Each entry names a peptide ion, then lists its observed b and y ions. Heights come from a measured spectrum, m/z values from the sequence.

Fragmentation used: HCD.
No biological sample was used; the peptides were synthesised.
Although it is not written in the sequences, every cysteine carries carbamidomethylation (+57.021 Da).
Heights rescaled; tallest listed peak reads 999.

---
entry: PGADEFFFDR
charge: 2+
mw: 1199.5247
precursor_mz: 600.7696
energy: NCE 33
mz_array: [155.081,175.119,226.119,290.146,341.146,437.214,470.188,584.283,731.351,860.394,975.421,1046.458,1103.479]
intensity_array: [655,606,300,74,399,211,89,344,472,365,267,323,999]
ion: ["b2","y1","b3","y2","b4","y3","b5","y4","y5","y6","y7","y8","y9"]

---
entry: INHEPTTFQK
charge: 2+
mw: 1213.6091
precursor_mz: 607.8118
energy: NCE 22
mz_array: [147.113,228.134,275.171,365.193,422.240,470.730,494.248,523.287,534.759,551.270,591.289,624.335,692.336,721.388,793.384,850.430,940.452,987.489,1068.511,1101.532]
intensity_array: [59,67,33,145,22,9,999,17,30,257,8,7,9,391,15,133,27,102,40,3]
ion: ["y1","b2","y2","b3","y3","b8(2+)","y8(2+)","y4","b9(2+)","y9(2+)","b5","y5","b6","y6","b7","y7","b8","y8","b9","y9"]

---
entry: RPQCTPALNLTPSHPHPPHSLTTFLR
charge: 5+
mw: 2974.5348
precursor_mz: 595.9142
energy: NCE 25
mz_array: [175.119,191.614,254.161,271.629,322.153,370.679,382.220,406.198,435.271,462.740,468.258,487.775,513.944,519.761,536.319,542.955,575.306,576.303,584.827,608.988,626.827,637.367,643.298,646.683,653.357,684.697,701.883,713.694,722.392,746.071,770.413,778.422,811.388,813.929,837.483,862.455,912.979,924.472,969.521,974.542,1026.542,1038.515,1168.647,1402.759]
intensity_array: [32,20,185,79,275,182,162,246,17,258,37,27,55,172,49,42,975,290,689,999,37,79,663,302,37,775,226,17,338,113,48,524,771,39,42,653,201,137,39,21,42,66,46,14]
ion: ["y1","b3(2+)","b2","b4(2+)","b5(2+)","b6(2+)","b3","b7(2+)","y3","b8(2+)","y12(3+)","y8(2+)","y13(3+)","b9(2+)","y4","y14(3+)","y15(3+)","b10(2+)","y10(2+)","y16(3+)","b11(2+)","y5","b5","y17(3+)","y11(2+)","y18(3+)","y12(2+)","b19(3+)","y19(3+)","y20(3+)","y13(2+)","y21(3+)","b7","y14(2+)","y7","y15(2+)","y16(2+)","b8","y17(2+)","y8","y18(2+)","b9","y10","y12"]

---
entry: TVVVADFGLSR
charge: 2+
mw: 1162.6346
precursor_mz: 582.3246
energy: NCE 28
mz_array: [175.119,201.123,262.151,300.192,375.235,383.198,399.260,432.257,432.732,470.297,482.267,579.325,585.324,694.352,732.393,765.389,789.414,864.457,963.526,1062.594]
intensity_array: [32,858,37,470,24,2,94,112,26,27,85,253,12,313,3,980,5,850,999,4]
ion: ["y1","b2","y2","b3","y3","y7(2+)","b4","y4","y8(2+)","b5","y9(2+)","y5","b6","y6","b7","y7","b8","y8","y9","y10"]

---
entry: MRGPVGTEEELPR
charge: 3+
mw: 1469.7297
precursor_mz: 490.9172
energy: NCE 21
mz_array: [173.089,175.119,257.653,271.149,272.172,288.149,299.660,322.174,350.184,385.256,386.695,414.705,437.219,465.730,514.298,541.292,543.748,592.301,598.313,600.290,643.341,670.352,699.361,772.384,828.403,930.453,957.446,1086.488]
intensity_array: [29,73,65,20,598,31,20,128,195,410,112,322,180,113,723,436,238,31,286,55,999,18,339,412,279,53,66,63]
ion: ["b3(2+)","y1","y4(2+)","b5(2+)","y2","b2","b6(2+)","y5(2+)","b7(2+)","y3","y6(2+)","b8(2+)","y7(2+)","y8(2+)","y4","b5","b10(2+)","y11(2+)","b6","b11(2+)","y5","y12(2+)","b7","y6","b8","y8","b9","b10"]